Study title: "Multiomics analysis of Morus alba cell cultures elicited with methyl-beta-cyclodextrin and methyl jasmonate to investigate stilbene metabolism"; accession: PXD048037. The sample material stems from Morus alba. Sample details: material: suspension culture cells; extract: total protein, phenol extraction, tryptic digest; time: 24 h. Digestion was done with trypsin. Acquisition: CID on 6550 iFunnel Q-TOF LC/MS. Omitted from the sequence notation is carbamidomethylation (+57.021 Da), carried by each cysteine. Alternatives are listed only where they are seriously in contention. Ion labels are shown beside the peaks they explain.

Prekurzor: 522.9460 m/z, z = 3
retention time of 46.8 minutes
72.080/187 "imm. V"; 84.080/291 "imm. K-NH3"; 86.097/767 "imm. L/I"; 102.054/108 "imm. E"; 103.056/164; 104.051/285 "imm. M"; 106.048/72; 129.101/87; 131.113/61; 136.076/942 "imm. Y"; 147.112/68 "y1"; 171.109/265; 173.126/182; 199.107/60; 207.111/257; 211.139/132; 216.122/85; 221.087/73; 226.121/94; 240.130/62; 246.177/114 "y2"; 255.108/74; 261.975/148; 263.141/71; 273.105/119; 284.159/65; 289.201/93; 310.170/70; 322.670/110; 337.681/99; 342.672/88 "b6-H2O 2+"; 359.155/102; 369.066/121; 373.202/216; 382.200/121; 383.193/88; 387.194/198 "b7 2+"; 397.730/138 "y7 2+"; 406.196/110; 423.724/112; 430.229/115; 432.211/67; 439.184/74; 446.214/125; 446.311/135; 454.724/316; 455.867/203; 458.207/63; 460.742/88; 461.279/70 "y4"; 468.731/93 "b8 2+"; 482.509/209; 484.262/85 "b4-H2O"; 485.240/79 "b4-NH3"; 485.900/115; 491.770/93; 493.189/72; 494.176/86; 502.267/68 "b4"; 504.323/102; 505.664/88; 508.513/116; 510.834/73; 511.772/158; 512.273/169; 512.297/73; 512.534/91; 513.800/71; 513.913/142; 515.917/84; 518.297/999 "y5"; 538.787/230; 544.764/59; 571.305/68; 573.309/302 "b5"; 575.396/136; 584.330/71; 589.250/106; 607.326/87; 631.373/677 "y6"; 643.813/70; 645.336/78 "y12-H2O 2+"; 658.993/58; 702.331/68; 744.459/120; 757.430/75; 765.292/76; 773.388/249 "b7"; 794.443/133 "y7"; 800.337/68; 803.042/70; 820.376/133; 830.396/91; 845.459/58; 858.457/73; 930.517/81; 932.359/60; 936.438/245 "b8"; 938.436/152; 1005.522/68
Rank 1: MKEIAEAYLGQSVK
P(correct): 0.99
Elemental formula: C69H115N17O22S
Precursor error: +2.4 ppm
Share of listed intensity explained: 43%
Backbone bonds with an ion: 8 of 13
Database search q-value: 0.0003
Order not fixed by the main ion series: M1-I4, E6-A7, Q11-S12